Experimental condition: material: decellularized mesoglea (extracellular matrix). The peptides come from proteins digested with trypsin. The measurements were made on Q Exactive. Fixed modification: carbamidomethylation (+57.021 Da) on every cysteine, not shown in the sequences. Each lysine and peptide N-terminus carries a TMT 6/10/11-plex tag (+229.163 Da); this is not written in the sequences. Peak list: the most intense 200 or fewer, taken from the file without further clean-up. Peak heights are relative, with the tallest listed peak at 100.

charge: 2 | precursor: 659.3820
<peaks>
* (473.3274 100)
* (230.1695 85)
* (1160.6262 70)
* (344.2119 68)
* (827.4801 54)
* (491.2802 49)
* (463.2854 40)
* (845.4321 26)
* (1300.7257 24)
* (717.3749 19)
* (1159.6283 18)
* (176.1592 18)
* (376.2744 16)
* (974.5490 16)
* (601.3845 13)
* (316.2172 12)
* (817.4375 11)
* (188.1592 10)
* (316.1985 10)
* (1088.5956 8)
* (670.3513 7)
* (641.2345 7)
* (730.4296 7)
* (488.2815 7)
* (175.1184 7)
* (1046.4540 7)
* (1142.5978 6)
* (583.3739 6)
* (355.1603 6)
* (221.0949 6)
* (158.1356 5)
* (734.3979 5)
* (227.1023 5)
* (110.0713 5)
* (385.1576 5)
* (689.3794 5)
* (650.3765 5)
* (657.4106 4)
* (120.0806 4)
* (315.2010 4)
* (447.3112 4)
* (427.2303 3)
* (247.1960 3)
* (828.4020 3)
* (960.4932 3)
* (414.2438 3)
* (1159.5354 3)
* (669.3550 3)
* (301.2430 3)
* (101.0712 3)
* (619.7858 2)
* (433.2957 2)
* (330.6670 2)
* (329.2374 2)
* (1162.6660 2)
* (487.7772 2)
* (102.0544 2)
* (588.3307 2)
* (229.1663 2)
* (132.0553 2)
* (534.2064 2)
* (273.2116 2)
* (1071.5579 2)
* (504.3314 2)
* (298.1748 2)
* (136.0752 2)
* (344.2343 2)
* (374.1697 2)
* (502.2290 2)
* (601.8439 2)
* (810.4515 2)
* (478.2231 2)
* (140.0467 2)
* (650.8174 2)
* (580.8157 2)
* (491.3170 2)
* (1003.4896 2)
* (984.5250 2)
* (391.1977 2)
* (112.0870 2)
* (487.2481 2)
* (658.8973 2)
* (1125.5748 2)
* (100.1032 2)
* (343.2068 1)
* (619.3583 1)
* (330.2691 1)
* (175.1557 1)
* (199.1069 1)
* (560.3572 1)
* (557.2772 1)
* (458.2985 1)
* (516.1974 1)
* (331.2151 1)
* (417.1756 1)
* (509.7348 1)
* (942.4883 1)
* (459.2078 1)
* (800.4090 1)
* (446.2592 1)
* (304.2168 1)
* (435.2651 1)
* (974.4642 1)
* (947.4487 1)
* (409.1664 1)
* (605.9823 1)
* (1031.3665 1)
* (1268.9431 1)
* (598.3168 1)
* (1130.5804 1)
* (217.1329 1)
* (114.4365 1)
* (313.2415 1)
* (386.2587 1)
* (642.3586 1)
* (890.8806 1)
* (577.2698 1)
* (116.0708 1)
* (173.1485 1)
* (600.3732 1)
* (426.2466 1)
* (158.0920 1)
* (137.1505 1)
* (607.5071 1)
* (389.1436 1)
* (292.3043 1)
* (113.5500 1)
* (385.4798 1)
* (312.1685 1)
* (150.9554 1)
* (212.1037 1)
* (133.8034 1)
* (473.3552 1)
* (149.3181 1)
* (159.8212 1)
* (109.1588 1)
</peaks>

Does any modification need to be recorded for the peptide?
None.

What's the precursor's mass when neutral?
The value is 1316.749 Da, the product of (m/z − 1.00728) and 2.

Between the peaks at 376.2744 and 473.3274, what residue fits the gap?
With a residue mass of 97.0528, proline (P) matches the gap of 97.0530.

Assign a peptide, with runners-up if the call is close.
1. NFPEQPK (confidence 0.99)

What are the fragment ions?
y1 +K = 376.2744, y2 +P = 473.3274, y3 +Q = 601.3845, y4 +E = 730.4296, y5 +P = 827.4801, y5(2+) = 414.2438, y6 +F = 974.5490, y6(2+) = 487.7772, b1 +N = 344.2119, b2 +F = 491.2802, b3 +P = 588.3307, b4 +E = 717.3749, b5 +Q = 845.4321, b6 +P = 942.4883, y3-H2O = 583.3739, y5-NH3 = 810.4515, b5-NH3 = 828.4020, a1 = 316.2172, a2 = 463.2854, a4 = 689.3794, a5 = 817.4375, p-H2O(2+) = 650.3765, internal PE-CO = 199.1069, internal PE = 227.1023, internal PEQ = 355.1603, internal FPE = 374.1697, internal FPEQ = 502.2290, Imm-Q = 101.0712, Imm-E = 102.0544, Imm-F = 120.0806, whole tag = 230.1695

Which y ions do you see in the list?
y1, y2, y3, y4, y5 and y6.

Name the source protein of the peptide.
Uncharacterized protein (NEMVEDRAFT_v1g200105, A7RPE6), residues 1251 to 1257.